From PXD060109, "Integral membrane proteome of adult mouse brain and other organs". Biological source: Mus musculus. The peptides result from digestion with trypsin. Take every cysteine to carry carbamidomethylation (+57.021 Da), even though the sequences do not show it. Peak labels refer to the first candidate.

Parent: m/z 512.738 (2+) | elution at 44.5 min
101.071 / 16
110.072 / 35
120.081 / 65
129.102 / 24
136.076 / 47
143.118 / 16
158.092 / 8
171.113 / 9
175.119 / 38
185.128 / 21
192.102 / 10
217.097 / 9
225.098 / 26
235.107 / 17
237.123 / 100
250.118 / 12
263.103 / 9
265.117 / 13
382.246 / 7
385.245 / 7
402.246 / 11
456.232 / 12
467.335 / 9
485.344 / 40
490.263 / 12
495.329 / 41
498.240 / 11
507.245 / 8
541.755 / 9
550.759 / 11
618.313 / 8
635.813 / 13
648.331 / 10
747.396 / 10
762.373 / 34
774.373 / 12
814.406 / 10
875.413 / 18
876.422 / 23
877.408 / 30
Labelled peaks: 175.119 = y1, 618.313 = y5, 877.408 = y8, 235.107 = b2, 158.092 = y1-NH3, 217.097 = b2-H2O, 120.081 = imm(F)
Top candidate: FSDGLESNR - 98%
Mods: none
Chemical formula: C42H65N13O17
Calculated mass: 1023.4621 Da
Matched intensity: 21%
Backbone bonds with an ion: 4 of 8
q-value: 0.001